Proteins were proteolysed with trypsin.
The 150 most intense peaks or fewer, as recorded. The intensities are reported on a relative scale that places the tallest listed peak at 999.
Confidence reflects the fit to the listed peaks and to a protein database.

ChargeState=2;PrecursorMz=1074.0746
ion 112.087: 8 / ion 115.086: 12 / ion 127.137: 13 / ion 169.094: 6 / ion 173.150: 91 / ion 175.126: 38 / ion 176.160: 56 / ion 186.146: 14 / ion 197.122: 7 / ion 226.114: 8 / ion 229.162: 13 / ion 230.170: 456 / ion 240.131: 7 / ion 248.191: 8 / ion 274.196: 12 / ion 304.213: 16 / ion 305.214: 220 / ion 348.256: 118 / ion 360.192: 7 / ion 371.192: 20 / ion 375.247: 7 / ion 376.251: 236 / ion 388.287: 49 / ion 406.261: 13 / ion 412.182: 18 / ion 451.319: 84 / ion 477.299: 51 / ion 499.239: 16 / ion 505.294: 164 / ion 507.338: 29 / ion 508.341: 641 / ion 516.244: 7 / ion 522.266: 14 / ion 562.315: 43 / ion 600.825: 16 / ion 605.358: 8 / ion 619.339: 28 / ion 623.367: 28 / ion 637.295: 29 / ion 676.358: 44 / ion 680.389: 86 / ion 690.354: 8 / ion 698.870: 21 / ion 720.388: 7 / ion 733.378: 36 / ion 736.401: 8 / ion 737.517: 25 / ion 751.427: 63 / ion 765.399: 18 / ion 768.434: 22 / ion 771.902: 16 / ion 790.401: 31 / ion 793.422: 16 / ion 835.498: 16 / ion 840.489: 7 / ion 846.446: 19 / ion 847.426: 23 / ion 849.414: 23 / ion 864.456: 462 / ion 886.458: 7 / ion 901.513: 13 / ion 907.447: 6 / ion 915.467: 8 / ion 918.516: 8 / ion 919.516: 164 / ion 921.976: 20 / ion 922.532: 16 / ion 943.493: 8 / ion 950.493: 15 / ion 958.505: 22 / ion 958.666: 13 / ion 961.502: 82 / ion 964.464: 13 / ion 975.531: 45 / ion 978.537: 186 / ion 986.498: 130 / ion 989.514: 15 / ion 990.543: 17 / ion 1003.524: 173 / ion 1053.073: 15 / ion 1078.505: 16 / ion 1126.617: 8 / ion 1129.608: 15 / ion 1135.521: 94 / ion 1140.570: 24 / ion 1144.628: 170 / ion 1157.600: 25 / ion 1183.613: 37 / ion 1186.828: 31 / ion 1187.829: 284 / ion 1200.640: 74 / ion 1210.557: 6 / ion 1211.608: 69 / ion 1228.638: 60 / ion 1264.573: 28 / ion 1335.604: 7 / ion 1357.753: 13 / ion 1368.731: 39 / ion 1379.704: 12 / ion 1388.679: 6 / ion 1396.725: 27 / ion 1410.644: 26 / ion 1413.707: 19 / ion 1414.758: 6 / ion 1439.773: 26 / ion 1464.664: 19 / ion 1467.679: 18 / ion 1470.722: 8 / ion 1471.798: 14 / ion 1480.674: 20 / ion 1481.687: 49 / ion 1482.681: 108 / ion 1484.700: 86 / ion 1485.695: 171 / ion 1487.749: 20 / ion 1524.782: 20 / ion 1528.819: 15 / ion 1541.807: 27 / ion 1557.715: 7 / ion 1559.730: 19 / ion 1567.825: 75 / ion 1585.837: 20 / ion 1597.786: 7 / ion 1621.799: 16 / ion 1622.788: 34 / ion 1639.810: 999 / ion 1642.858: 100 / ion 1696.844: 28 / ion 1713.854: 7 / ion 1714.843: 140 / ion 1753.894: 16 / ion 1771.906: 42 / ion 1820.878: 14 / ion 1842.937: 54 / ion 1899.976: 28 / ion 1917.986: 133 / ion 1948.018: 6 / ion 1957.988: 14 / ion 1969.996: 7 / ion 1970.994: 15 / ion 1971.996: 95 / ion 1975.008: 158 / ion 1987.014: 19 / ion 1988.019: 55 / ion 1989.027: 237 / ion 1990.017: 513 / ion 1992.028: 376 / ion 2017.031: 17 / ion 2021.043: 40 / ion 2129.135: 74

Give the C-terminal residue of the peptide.
The residue is lysine (K).

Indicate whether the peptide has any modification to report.
Yes, it bears a TMTpro tag on the N-terminus and a TMTpro tag on K19.

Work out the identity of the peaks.
451.32 [y1], 508.34 [y2], 623.37 [y3], 680.39 [y4], 751.43 [y5], 919.52 [y7], 1144.63 [y10], 1357.75 [y12], 1471.80 [y14], 736.40 [y14++], 1528.82 [y15], 1585.84 [y16], 793.42 [y16++], 1642.86 [y17], 1771.91 [y18], 886.46 [y18++], 376.25 [b1], 505.29 [b2], 562.32 [b3], 619.34 [b4], 676.36 [b5], 733.38 [b6], 790.40 [b7], 847.43 [b8], 1003.52 [b9], 1157.60 [b11], 1228.64 [b12], 1396.73 [b14], 698.87 [b14++], 1524.78 [b16], 1639.81 [b17], 1696.84 [b18], 605.36 [y3-H2O], 901.51 [y7-H2O], 1126.62 [y10-H2O], 1567.83 [y16-H2O], 1753.89 [y18-H2O], 986.50 [b9-NH3], 1140.57 [b11-NH3], 1211.61 [b12-NH3], 1379.70 [b14-NH3], 690.35 [b14-NH3++], 1621.80 [b17-H2O], 1622.79 [b17-NH3], 348.26 [a1], 477.30 [a2], 975.53 [a9], 1129.61 [a11], 1200.64 [a12], 1368.73 [a14], 412.18 [internal-PAAGD], 112.09 [R-NH3 immonium], 305.21 [intact tag], 127.14 [reporter]

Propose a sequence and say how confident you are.
(+304.21)-AEGGGGGGRPGAPAAGDGK(+304.21)
Conf.: 0.99

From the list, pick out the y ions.
y1, y2, y3, y4, y5, y7, y10, y12, y14, y15, y16, y17 and y18.

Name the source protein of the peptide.
Heterogeneous nuclear ribonucleoprotein U (HNRNPU, Q00839), residues 216 to 234.

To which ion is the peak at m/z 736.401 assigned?
m/z 736.401 is assigned as y14++, that is, the last 14 residues (GGGRPGAPAAGDGK), charge 2+.

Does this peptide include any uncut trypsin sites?
There are none.